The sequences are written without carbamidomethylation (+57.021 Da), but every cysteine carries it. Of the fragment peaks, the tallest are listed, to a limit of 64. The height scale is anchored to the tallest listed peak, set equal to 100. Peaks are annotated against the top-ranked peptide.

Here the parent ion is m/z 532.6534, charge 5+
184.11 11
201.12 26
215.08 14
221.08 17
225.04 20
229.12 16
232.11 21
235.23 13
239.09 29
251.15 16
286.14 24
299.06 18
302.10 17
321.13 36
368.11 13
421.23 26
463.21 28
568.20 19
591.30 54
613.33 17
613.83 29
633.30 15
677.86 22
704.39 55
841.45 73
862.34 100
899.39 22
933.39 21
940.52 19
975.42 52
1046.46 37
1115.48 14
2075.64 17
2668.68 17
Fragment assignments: 862.34 -> b7, 841.45 -> y6, 704.39 -> y5, 591.30 -> y4, 975.42 -> b8, 1046.46 -> b9, 463.21 -> y3, 201.12 -> int. DL-CO, 421.23 -> y6++, 286.14 -> int. VEG, 677.86 -> y11++, 232.11 -> y3++, 940.52 -> y7, 302.10 -> int. EGD, 613.33 -> y10++, 229.12 -> int. DL, 251.15 -> int. HI
Leading candidate: FFAHDEDLACVEGDLVHIKQCR
Match confidence: 90%
Theoretical neutral mass: 2658.2319 Da | Matched intensity: 65% | Bond coverage: 10 of 21 | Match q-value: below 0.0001 | Observed mass: 2658.231 Da | Order taken from the database: F1-D7, C10-V11, G13-L15, Q20-R22

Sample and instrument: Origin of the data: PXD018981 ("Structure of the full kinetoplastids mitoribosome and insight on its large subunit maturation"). Species in the dataset: Leishmania tarentolae and Trypanosoma cruzi cruzi. Digestion of the proteins employed trypsin. Data were collected on Q Exactive.